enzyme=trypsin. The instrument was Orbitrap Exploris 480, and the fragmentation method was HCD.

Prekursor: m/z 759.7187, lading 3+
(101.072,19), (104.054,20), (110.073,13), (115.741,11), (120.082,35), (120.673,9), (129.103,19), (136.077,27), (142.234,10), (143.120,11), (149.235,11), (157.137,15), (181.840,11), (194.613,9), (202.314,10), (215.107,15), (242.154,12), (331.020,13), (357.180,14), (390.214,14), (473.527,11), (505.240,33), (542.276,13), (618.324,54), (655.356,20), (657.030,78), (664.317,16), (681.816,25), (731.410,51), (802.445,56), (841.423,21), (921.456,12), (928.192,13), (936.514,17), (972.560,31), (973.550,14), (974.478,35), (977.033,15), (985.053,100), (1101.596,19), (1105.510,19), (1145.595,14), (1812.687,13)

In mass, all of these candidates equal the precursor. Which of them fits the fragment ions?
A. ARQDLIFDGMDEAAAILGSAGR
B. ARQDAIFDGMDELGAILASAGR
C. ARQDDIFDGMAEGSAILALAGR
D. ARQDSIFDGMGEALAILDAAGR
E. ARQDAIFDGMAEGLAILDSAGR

The answer is E.

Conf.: 0.99
Fragment ions: 101.072 is imm Q, 104.054 is imm M, 120.082 is imm F, 242.154 is internal GLA, 390.214 is y4, 505.240 is y5, 542.276 is b5, 618.324 is y6, 655.356 is b6, 681.816 is b13++, 731.410 is y7, 802.445 is y8, 972.560 is y10, 974.478 is b9, 1101.596 is y11, 1105.510 is b10